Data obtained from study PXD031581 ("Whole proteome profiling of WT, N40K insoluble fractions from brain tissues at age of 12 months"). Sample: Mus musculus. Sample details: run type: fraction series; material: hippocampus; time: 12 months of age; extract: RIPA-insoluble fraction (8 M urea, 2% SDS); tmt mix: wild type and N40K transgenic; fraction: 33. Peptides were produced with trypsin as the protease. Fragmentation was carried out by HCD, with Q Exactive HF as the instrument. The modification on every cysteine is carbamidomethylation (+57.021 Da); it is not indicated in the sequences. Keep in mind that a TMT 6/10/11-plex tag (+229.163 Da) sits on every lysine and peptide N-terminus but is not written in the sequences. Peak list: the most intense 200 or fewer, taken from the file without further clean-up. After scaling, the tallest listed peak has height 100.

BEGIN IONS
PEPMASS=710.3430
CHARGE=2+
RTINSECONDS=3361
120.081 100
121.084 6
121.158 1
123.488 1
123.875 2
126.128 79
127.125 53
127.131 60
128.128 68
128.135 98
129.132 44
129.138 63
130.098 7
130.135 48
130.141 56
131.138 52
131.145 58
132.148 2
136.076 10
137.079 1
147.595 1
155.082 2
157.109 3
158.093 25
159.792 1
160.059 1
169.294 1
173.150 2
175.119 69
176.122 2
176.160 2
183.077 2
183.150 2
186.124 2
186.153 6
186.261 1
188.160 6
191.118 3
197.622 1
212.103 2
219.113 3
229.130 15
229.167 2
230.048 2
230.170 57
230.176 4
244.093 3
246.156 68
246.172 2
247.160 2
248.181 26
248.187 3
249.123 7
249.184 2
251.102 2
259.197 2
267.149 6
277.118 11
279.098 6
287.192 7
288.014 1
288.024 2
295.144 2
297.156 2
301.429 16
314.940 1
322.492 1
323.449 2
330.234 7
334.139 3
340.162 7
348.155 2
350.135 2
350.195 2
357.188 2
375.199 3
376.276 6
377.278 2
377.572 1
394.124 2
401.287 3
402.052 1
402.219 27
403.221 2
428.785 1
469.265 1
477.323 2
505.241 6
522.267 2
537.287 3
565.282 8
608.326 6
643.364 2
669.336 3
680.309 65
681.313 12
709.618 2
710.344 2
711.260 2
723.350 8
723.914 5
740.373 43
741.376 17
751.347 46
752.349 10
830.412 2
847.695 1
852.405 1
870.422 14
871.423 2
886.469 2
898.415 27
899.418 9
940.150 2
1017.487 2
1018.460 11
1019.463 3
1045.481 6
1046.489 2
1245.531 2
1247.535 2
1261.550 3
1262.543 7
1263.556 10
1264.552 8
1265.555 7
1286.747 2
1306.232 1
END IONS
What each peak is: {"175.119": "y(1)", "246.156": "y(2)", "375.199": "y(3)", "522.267": "y(4)", "669.336": "y(5)", "740.373": "y(6)", "1018.460": "y(8)", "287.192": "b(1)", "402.219": "b(2)", "565.282": "b(3)", "680.309": "b(4)", "751.347": "b(5)", "898.415": "b(6)", "1045.481": "b(7)", "157.109": "y(1)-H2O", "158.093": "y(1)-NH3", "229.130": "y(2)-NH3", "357.188": "y(3)-H2O", "505.241": "y(4)-NH3", "723.350": "y(6)-NH3", "259.197": "a(1)", "537.287": "a(3)", "870.422": "a(6)", "1017.487": "a(7)", "710.344": "p 2+", "191.118": "AF-CO internal", "219.113": "AF internal", "249.123": "FE-CO internal", "251.102": "DY-CO internal", "267.149": "FF-CO internal", "277.118": "FE internal", "279.098": "DY internal", "295.144": "FF internal", "334.139": "DAF internal", "348.155": "FEA internal", "350.135": "YDA internal", "394.124": "DYD internal", "120.081": "Imm-F", "136.076": "Imm-Y", "230.170": "intact tag", "126.128": "reporter", "127.125": "reporter", "127.131": "reporter", "128.128": "reporter", "128.135": "reporter", "129.132": "reporter", "129.138": "reporter", "130.135": "reporter", "130.141": "reporter", "131.138": "reporter", "131.145": "reporter", "121.084": "Imm-F iso1", "132.148": "reporter iso1", "137.079": "Imm-Y iso1", "176.122": "y(1) iso1", "247.160": "y(2) iso1", "403.221": "b(2) iso1", "681.313": "b(4) iso1", "741.376": "y(6) iso1", "752.349": "b(5) iso1", "871.423": "a(6) iso1", "899.418": "b(6) iso1", "1019.463": "y(8) iso1", "1046.489": "b(7) iso1"}
Rank 1: GDYDAFFEAR - almost certain
Elemental formula: C62[13C]4H91N14[15N]O20; Theoretical neutral mass: 1418.6669 Da; Organism: Mus musculus; Precursor neutral mass: 1418.671 Da